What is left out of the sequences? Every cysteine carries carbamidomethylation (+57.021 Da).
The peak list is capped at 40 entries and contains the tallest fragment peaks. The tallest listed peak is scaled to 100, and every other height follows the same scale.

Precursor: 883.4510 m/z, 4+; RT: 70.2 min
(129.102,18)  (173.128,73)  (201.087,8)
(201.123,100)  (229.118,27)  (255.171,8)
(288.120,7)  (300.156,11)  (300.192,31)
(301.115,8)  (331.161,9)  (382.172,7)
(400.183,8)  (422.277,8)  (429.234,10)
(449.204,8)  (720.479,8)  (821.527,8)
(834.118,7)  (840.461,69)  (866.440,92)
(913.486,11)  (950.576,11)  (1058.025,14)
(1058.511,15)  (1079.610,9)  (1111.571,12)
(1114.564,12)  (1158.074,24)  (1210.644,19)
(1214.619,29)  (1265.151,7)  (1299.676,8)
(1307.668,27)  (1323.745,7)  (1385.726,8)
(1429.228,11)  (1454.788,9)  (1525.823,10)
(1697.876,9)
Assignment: SLVEASSSGVSVLSLCEKGDAMIMEETGKIFKK - 0.99
Chemical formula: C151H256N38O52S3
Calculated monoisotopic mass: 3529.7718 Da
Precursor error: +0.9 ppm
Protein's organism: Homo sapiens
Peak identities:
b2	201.123
a2	173.128
b3	300.192
y21++	1214.619
internal-VE	229.118
y23++	1307.668
y20++	1158.074
y10	1210.644
y1-H2O	129.102
y18++	1058.025
y19++	1114.564
y16++	913.486
internal-VEA	300.156
y8	950.576
y26++	1429.228
y13	1525.823
b4	429.234
y9	1079.610
y12	1454.788
y15	1697.876
internal-SSGV	331.161
y3	422.277
y25++	1385.726
internal-EA	201.087
y6	720.479
y7	821.527
y11	1323.745
internal-EAS	288.120

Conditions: Species of origin: Homo sapiens. Enzyme used for proteolysis: trypsin. Ion dissociation was performed by HCD.